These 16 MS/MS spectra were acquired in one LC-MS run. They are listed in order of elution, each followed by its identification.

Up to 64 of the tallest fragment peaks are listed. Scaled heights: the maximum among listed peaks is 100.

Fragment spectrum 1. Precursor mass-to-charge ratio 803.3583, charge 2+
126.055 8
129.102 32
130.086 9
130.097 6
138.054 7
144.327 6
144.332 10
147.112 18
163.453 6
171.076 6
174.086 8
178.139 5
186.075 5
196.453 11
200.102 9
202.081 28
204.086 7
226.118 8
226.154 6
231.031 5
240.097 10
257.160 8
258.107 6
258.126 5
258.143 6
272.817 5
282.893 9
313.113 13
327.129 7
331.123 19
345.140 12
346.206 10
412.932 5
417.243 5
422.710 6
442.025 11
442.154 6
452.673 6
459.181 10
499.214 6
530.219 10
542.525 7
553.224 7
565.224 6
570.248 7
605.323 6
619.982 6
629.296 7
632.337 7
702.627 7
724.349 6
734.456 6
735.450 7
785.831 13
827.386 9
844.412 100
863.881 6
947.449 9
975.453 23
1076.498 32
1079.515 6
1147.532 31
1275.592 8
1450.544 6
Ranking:
1. NSEQATMPDNTAAQK, probability 0.90
Peak labels: y(8) (844.41); y(1)-18 (129.10); y(10) (1076.50); y(11) (1147.53); b(2) (202.08); y(9) (975.45); b(3) (331.12); y(1) (147.11); b(3)-18 (313.11); int(SEQ) (345.14); y(3) (346.21); b(4) (459.18); b(5) (530.22); int(EQ-18) (240.10); y(8)-17 (827.39); y(1)-17 (130.09); int(QA) (200.10); a(2) (174.09); y(12) (1275.59); y(2)-18 (257.16); y(6) (632.34); int(PDNTAA) (570.25); y(12)-18^2 (629.30); int(PDN) (327.13); int(PDNTA) (499.21); y(8)^2 (422.71); b(4)-17 (442.15); int(EQ) (258.11); y(2)-17 (258.14); y(4) (417.24)

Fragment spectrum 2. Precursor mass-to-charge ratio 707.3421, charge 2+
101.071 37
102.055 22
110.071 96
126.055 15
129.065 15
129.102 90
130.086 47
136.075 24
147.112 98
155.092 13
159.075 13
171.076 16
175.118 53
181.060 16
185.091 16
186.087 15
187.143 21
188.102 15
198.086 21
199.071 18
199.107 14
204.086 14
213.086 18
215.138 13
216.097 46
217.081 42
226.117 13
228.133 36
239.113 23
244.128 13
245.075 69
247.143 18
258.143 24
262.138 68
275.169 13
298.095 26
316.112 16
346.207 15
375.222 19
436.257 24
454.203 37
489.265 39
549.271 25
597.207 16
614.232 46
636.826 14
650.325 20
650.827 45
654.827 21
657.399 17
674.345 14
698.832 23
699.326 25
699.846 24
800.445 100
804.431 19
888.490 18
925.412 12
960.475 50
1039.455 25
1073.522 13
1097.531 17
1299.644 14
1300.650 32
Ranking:
1. NTTHC(+57.02)PTINLDK, probability 0.99
Peak labels: y(7) (800.45); y(1) (147.11); immonium H (110.07); y(1)-18 (129.10); y(2) (262.14); y(8) (960.48); y(1)-17 (130.09); b(2) (216.10); b(5) (614.23); y(4) (489.27); b(4) (454.20); int(IN) (228.13); int(HC(+57.02)) (298.10); y(9)^2 (549.27); b(9) (1039.46); precursor-17^2 (698.83); int(TH) (239.11); b(2)-18 (198.09); int(TI-28) (187.14); y(3) (375.22); b(2)-17 (199.07); y(9) (1097.53); b(5)-17 (597.21); a(2) (188.10); int(PT) (199.11); int(TI) (215.14); y(2)-18 (244.13); b(8) (925.41)

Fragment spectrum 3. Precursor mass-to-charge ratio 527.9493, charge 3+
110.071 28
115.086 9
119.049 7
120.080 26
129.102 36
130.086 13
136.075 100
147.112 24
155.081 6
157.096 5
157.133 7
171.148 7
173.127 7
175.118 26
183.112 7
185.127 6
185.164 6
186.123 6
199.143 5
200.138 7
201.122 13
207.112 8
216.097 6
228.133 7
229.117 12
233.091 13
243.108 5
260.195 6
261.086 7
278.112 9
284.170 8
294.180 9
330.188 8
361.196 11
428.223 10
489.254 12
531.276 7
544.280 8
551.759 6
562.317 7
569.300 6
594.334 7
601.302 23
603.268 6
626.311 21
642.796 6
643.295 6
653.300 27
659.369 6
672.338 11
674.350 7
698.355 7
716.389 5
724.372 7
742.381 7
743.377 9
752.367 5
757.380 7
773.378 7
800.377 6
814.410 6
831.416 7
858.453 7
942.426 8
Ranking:
1. LAGASPATVAAAGGGASPR, probability 0.90
Peak labels: y(1) (175.12); y(7) (601.30); y(8) (672.34); y(9) (743.38); y(4)-17^2 (207.11); y(6) (544.28); a(2) (157.13); y(10) (814.41); b(2) (185.13)

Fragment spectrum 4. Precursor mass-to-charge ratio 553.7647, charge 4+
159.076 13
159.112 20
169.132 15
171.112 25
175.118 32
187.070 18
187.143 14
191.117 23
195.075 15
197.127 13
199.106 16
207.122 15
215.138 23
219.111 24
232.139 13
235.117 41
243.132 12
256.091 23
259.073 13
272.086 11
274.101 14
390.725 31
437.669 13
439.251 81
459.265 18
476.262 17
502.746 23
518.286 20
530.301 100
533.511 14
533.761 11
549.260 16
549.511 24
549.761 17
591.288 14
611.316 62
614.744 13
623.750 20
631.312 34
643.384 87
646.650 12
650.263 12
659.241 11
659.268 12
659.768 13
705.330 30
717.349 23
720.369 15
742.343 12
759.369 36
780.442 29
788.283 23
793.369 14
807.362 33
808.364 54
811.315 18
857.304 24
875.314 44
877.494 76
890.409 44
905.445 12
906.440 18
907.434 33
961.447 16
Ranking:
1. QM(+15.99)ERDESVGESAPHIANIGR, probability 0.90
Peak labels: y(5) (530.30); y(6) (643.38); y(8)^2 (439.25); y(8) (877.49); y(12)^2 (611.32); b(7)-17 (875.31); int(PH) (235.12); y(1) (175.12); y(7)^2 (390.73); y(7) (780.44); int(IG) (171.11); precursor-17^4 (549.51); b(6)-17 (788.28); int(GES-18) (256.09); y(10)^2 (518.29); b(11)-18^2 (623.75); int(GE) (187.07); y(4) (459.27); precursor-17^4 13C (549.76); precursor-18^4 (549.26); int(PH-28) (207.12); int(GES) (274.10); b(7)-18^2 (437.67); y(2) (232.14); int(SA) (159.08); b(12)-18^2 13C (659.77); b(2)-17 (259.07); b(12)-18^2 (659.27); b(5)-17 (659.24)
Likely interfering peptide: FAMQNLNDR (2+), giving b(2) (219.11); y(5) (631.31); b(6) (705.33); y(6) (759.37); y(7) (890.41); y(8) (961.45)

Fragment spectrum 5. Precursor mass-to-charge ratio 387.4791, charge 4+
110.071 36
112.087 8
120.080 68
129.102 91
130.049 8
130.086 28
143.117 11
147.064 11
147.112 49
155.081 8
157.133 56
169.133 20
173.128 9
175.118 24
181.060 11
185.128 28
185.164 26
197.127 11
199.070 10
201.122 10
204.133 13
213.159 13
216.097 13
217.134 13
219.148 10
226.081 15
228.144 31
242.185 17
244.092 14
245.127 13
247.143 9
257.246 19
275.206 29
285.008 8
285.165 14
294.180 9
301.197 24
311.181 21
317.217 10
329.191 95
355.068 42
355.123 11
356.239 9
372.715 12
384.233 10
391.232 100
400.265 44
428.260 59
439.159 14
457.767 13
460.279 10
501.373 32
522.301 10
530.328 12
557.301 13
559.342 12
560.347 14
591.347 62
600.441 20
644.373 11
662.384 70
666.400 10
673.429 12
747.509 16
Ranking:
1. RATVENEFVLLKK, probability 0.99
Peak labels: b(3) (329.19); y(1)-18 (129.10); immonium F (120.08); b(4) (428.26); y(1) (147.11); a(4) (400.27); y(4) (501.37); b(2) (228.14); y(2) (275.21); y(1)-17 (130.09); a(3) (301.20); b(3)-18 (311.18); y(5) (600.44); y(6) (747.51); b(5) (557.30); immonium R-17 (112.09)

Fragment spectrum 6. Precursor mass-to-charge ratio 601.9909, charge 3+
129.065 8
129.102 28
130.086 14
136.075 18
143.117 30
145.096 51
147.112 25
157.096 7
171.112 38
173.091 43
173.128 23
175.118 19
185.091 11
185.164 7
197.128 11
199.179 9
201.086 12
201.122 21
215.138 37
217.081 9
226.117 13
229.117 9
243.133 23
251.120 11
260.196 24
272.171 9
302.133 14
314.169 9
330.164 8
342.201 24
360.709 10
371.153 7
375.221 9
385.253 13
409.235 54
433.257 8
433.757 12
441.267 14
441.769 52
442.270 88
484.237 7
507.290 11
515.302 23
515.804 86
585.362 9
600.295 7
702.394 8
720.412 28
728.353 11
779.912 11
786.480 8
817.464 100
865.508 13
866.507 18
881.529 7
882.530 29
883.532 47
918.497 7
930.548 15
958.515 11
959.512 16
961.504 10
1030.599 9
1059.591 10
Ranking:
1. TATDLATAELPPTHPIR, probability 0.90
Peak labels: y(7) (817.46); y(7)^2 (409.24); a(2) (145.10); b(2) (173.09); y(6) (720.41); y(1) (175.12); y(8) (930.55); int(TAE) (302.13); y(3) (385.25); y(9) (1059.59); y(6)^2 (360.71); int(AEL) (314.17); int(TDL) (330.16); y(6)-18 (702.39); b(4)-18 (371.15); b(5)-18 (484.24)

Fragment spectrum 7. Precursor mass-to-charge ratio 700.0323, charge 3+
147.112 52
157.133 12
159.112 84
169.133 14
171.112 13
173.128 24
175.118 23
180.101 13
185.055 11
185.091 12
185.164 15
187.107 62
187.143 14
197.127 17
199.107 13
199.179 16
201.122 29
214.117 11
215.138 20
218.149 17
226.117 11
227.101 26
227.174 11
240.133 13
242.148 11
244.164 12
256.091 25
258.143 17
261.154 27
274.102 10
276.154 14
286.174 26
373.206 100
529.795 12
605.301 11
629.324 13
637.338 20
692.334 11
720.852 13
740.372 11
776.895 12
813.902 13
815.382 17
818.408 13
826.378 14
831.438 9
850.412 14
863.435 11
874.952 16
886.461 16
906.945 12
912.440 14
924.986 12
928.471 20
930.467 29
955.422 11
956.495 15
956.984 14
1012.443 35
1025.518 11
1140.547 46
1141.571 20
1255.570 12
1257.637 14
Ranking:
1. SVVLM(+15.99)SHLGRPDGNFVPEK, probability 0.99
Peak labels: y(3) (373.21); a(2) (159.11); b(2) (187.11); y(1) (147.11); b(3) (286.17); y(2)-18 (258.14); y(16)-64^2 (874.95); y(15)^2 (850.41); y(2) (276.15); b(15)^2 (813.90); y(15)-64^2 (818.41); y(16)^2 (906.95); y(14)^2 (776.90); b(16)^2 (863.44); b(14)^2 (740.37)

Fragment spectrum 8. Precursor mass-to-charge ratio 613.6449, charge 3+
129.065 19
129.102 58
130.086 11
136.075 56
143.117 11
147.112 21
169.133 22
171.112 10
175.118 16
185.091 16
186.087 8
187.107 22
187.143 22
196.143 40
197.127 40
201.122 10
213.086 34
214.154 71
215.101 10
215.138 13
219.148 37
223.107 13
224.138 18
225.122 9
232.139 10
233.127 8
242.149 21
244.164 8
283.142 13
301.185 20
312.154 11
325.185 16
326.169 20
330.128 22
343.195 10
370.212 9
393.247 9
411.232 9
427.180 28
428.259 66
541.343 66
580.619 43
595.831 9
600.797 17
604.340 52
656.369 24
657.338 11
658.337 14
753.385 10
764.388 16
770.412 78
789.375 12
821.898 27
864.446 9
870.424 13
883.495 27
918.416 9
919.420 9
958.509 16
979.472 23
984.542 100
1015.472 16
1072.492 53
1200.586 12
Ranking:
1. VPDVDIKGPEMDIEGPK, probability 0.99
Peak labels: y(1)-18 (129.10); y(10) (1072.49); y(16)^3 (580.62); b(2) (197.13); int(PDVD) (427.18); y(15)^2 (821.90); int(DVD) (330.13); a(2) (169.13); y(1) (147.11); y(3) (301.19); y(11)^2 (600.80); y(14)^2 (764.39); y(9) (1015.47); y(6) (658.34); y(16)^2 (870.42); y(11) (1200.59); y(7) (789.38); y(12)^2 (657.34); b(3) (312.15); y(1)-17 (130.09); y(8) 13C (919.42); y(8) (918.42); y(2) (244.16)

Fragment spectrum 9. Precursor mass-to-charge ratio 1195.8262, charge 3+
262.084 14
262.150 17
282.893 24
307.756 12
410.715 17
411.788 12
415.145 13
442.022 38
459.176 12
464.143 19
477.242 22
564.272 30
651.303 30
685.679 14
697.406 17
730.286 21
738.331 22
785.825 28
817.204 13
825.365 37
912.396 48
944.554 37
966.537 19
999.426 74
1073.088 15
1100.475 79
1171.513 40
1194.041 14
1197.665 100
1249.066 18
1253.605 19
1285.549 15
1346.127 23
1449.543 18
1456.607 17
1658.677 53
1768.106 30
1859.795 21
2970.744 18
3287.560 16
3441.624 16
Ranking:
1. TC(+57.02)DSPDDSSLDFTSGAASLSDGNNATSSSSSSSQSR, probability 0.90
Peak labels: y(11) (1100.48); y(10) (999.43); y(17) (1658.68); y(9) (912.40); y(12) (1171.51); y(8) (825.37); y(6) (651.30); y(5) (564.27); y(4) (477.24); y(7) (738.33); b(4) (464.14); y(15) (1456.61); y(2) (262.15); y(13) (1285.55); b(2) (262.08); int(DSPD) (415.15)

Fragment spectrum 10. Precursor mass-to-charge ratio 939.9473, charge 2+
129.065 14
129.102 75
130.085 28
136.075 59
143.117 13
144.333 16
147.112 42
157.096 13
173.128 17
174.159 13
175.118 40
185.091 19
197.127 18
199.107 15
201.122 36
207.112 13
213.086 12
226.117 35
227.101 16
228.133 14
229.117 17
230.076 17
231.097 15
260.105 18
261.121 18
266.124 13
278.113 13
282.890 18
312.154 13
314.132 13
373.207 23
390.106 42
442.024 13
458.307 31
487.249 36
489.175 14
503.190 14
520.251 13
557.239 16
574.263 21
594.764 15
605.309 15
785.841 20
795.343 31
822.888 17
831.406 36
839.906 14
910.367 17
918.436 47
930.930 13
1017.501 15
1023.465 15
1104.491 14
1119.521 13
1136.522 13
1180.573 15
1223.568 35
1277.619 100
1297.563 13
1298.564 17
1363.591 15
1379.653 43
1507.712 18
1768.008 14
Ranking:
1. FSHQGVSLIDFSPC(+57.02)ER, probability 0.98
Peak labels: y(12) (1379.65); y(1) (175.12); y(10) (1223.57); y(6) (795.34); y(13) (1507.71); y(7) (910.37); y(14)^2 (822.89); b(5) (557.24); precursor-18^2 (930.93); a(2) (207.11); y(9) (1136.52)
Likely interfering peptide: VC(+57.02)GGDLPYVSPESLEEK (2+), giving y(1) (147.11); b(2) (260.11); b(5) (489.18); y(5) (605.31); y(7) (831.41); y(8) (918.44); y(9) (1017.50); y(10) (1180.57); y(11) (1277.62)

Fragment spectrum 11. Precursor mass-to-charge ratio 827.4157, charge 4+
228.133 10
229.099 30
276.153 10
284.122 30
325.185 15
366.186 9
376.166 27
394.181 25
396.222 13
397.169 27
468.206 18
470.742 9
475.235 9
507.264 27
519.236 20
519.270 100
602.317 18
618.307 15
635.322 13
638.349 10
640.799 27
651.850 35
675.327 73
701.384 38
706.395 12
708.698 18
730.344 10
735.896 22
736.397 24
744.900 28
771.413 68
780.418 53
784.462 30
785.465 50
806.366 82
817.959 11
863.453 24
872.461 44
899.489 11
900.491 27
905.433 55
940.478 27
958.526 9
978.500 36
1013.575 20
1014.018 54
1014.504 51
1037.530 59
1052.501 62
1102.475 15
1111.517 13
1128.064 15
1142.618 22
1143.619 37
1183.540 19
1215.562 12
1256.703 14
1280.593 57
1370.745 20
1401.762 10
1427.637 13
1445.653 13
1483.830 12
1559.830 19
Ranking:
1. ANAHIQGGAQRVVVSAPSPDAPMFVMGVNEEK, probability 0.99
Peak labels: y(7) (806.37); y(6) (675.33); b(16)-18^2 (771.41); y(9) (1052.50); y(11) (1280.59); y(8) (905.43); b(21)^2 (1014.02); b(16)^2 (780.42); b(18)^2 (872.46); b(14)^2 (701.38); b(20)^2 (978.50); b(13)^2 (651.85); int(PM) (229.10); int(PDA) (284.12); b(15)^2 (744.90); b(4)-18 (376.17); int(PSPD) (397.17); b(5) (507.26); y(11)^2 (640.80); b(4) (394.18); b(18)-18^2 (863.45); b(15)-18^2 13C (736.40); b(15)-18^2 (735.90); y(4) (519.24); b(16) (1559.83); y(10) (1183.54); int(PSPDA) (468.21); b(12)^2 (602.32); b(22)^3 (708.70); y(5) (618.31); b(23)^2 (1128.06); b(6) (635.32); b(14) (1401.76); y(2) (276.15); int(PMFV) (475.24); a(4) (366.19)

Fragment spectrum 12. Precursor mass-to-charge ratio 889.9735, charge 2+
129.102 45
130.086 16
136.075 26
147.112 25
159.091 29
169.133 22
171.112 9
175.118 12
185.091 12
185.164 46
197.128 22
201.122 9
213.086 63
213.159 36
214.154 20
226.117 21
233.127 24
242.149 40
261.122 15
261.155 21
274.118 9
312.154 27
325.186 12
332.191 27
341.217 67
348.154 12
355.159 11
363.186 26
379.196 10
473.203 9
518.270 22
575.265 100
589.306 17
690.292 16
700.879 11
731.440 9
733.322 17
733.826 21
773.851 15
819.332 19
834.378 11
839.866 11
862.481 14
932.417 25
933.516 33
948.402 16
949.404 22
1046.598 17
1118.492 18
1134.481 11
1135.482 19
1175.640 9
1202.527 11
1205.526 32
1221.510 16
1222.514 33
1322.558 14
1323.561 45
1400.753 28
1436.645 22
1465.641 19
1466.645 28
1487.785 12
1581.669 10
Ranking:
1. KYSPQEIAMATVTALR, probability 0.90
Peak labels: y(9) (933.52); y(13) (1400.75); immonium Y (136.08); y(10) (1046.60); y(8) (862.48); y(14) (1487.79); y(1) (175.12); y(13)^2 (700.88); b(3) (379.20); y(11) (1175.64); y(7) (731.44)
Likely interfering peptide: VLQLTSWDEDAWANK (2+), giving y(1) (147.11); b(2) (213.16); y(2) (261.16); y(3) (332.19); b(3) (341.22); y(4) (518.27); y(5) (589.31); y(8) (948.40); y(9) (1134.48); y(10) (1221.51); y(11) (1322.56)

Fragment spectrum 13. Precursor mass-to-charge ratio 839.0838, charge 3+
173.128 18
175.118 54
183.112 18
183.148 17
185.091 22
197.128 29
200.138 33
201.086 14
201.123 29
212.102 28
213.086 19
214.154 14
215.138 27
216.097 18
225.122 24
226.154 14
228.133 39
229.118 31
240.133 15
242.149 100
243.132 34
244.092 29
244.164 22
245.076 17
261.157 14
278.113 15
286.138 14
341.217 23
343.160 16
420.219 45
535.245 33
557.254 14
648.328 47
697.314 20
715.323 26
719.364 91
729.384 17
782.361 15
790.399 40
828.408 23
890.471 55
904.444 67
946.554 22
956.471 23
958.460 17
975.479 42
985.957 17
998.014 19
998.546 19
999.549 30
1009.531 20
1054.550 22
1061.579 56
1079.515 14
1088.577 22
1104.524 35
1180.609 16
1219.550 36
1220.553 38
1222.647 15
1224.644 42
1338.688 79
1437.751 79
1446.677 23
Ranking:
1. LEDQASALQINLDEANAALDSASR, probability 0.99
Peak labels: y(7) (719.36); y(9) (904.44); y(1) (175.12); y(6) (648.33); y(4) (420.22); y(10) (975.48); y(8) (790.40); y(12) 13C (1220.55); y(12) (1219.55); y(11) (1104.52); b(2) (243.13); y(5) (535.25); a(2) (215.14); b(7) (715.32); b(2)-18 (225.12); y(14) (1446.68); b(8) (828.41); b(9) (956.47); int(INL) (341.22); b(7)-18 (697.31); y(10)-17 (958.46); int(NLD) (343.16); b(5) (557.25)

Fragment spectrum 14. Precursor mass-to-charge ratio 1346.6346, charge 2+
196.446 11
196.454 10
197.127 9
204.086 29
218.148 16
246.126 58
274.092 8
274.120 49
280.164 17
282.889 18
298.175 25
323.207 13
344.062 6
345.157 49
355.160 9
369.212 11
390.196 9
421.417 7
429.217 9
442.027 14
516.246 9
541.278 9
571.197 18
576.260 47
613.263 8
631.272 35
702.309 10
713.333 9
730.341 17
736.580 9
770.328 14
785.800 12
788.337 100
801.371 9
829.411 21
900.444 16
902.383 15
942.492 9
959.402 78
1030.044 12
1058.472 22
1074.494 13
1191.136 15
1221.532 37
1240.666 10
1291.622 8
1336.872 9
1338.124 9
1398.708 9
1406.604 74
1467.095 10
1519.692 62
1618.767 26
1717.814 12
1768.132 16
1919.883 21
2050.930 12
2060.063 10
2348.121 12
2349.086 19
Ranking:
1. C(+57.02)IAPVTMSDVVLGQYVGNPDGEGDAK, probability 0.99
Peak labels: y(8) (788.34); y(10) (959.40); y(14) (1406.60); y(15) (1519.69); a(2) (246.13); b(3) (345.16); b(2) (274.12); y(6) (576.26); y(12) (1221.53); int(PVTMSD) (631.27); y(16) (1618.77); int(PVT) (298.18); y(11) (1058.47); y(19) (1919.88); int(PDGEGD) (571.20); int(PVT-18) (280.16); y(2) (218.15); y(9) (902.38); y(8)-18 (770.33); b(10) (1074.49); y(17) (1717.81); y(20) (2050.93); int(APVT) (369.21); int(PVTMS) (516.25); y(16)-17^2 (801.37); b(5) (541.28); int(PV) (197.13); y(4) (390.20); int(PVTM) (429.22); precursor-17^2 (1338.12)

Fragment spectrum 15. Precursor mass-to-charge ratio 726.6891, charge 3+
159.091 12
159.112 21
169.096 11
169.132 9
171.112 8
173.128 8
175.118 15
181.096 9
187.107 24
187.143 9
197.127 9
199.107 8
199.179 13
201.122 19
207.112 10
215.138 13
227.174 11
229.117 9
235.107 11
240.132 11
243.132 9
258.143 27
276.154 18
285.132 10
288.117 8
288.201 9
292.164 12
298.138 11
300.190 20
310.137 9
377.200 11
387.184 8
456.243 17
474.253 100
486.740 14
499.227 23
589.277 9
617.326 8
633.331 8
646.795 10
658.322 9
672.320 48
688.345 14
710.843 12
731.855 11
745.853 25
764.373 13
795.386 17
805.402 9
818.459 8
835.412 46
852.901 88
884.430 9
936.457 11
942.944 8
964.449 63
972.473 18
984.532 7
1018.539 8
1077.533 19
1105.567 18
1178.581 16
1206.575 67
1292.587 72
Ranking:
1. VREFTMAEIEHFVDPTEK, probability 0.99
Peak labels: y(4) (474.25); b(14)^2 (852.90); b(10) (1206.58); b(8) (964.45); b(11)^2 (672.32); b(7) (835.41); y(2)-18 (258.14); b(12)^2 (745.85); int(HFVD) (499.23); b(9) (1077.53); y(2) (276.15); y(8) (972.47); y(4)-18 (456.24); b(13)^2 (795.39); a(10) (1178.58); y(8)^2 (486.74); y(6) (688.35); b(6) (764.37); int(EI-28) (215.14); a(8) (936.46); y(3) (377.20); int(HF) (285.13); y(4)-17^2 (229.12); int(EI) (243.13); y(5) (589.28); int(PT-18) (181.10); int(PT-28) (171.11); int(PT) (199.11); b(16)-18^2 (942.94); b(5) (633.33)

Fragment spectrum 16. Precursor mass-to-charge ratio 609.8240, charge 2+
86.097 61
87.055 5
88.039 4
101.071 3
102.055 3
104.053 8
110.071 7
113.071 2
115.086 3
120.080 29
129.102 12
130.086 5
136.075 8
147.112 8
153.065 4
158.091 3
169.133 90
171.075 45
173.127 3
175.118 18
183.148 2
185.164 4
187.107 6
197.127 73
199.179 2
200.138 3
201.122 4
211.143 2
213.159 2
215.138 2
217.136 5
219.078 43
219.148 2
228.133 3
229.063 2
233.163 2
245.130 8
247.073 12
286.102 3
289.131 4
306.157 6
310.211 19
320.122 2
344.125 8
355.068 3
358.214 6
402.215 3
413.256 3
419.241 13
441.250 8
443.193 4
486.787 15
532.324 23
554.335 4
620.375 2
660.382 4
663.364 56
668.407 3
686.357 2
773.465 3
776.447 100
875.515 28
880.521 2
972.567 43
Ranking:
1. DMPVIMIIMR, probability 0.99
Peak labels: y(6) (776.45); int(PV-28) (169.13); int(PV) (197.13); immonium L/I (86.10); y(5) (663.36); y(8) (972.57); a(2) (219.08); y(7) (875.52); y(4) (532.32); int(PVI) (310.21); y(1) (175.12); y(8)^2 (486.79); y(3) (419.24); b(2) (247.07); b(3) (344.13); int(MPVI) (441.25); int(IM) (245.13); immonium M (104.05); int(IMI) (358.21); y(2) (306.16); int(IM-28) (217.14); y(2)-17 (289.13); b(4) (443.19); int(PVIMI) (554.34); a(1) (88.04); int(VI-28) (185.16); y(1)-17 (158.09); y(3)-17 (402.22); b(2)-18 (229.06); int(VI) (213.16)

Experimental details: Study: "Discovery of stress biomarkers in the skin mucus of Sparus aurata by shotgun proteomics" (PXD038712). Sample organism: Sparus aurata. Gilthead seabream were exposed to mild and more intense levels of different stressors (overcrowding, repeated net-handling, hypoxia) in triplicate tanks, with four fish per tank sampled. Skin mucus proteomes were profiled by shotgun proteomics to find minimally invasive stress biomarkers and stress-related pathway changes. Sample details: material: skin mucus; treatment: hypoxia. Cleaved with trypsin. Spectrometer: Q Exactive.